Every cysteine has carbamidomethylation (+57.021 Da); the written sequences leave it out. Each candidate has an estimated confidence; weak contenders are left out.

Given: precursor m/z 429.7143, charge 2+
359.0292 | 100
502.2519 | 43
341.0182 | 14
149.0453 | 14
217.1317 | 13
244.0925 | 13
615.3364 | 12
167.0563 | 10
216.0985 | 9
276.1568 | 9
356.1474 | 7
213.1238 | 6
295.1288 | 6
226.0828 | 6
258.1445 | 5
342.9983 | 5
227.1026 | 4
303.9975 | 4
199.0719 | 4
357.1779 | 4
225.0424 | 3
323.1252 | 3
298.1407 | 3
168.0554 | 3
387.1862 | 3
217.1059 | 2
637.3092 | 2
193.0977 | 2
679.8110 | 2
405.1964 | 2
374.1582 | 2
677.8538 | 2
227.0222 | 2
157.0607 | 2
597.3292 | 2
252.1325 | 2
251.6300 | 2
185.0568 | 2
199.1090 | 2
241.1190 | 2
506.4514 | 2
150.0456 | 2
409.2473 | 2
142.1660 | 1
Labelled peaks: y2 = 276.1568, y3 = 405.1964, y4 = 502.2519, y4^2+ = 251.6300, y5 = 615.3364, b2 = 244.0925, b3 = 357.1779, y2-18 = 258.1445, y3-18 = 387.1862, y5-18 = 597.3292, b2-18 = 226.0828, a2 = 216.0985, int. PEE = 356.1474
Candidate: NEIPEEK
Match probability: 95%
Precursor error: +1.1 ppm | Matched intensity: 34% | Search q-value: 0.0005 | From protein: Plasma membrane calcium-transporting ATPase 1 isoform X1 (atp2b1a, A0AC58J5Q6) | Location: 565-571 | Taxon: Danio rerio | Residues the ladder does not order: N1-E2, E6-K7

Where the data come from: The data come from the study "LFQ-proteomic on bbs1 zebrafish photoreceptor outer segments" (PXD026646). Sample origin: Danio rerio. The sample: material: photoreceptor outer segments (retina); genotype: bbs1 knockout; time: adult, 5 months; extract: sucrose gradient enriched outer segments. The proteins were cleaved with trypsin. Instrument = Q Exactive HF; fragmentation = HCD.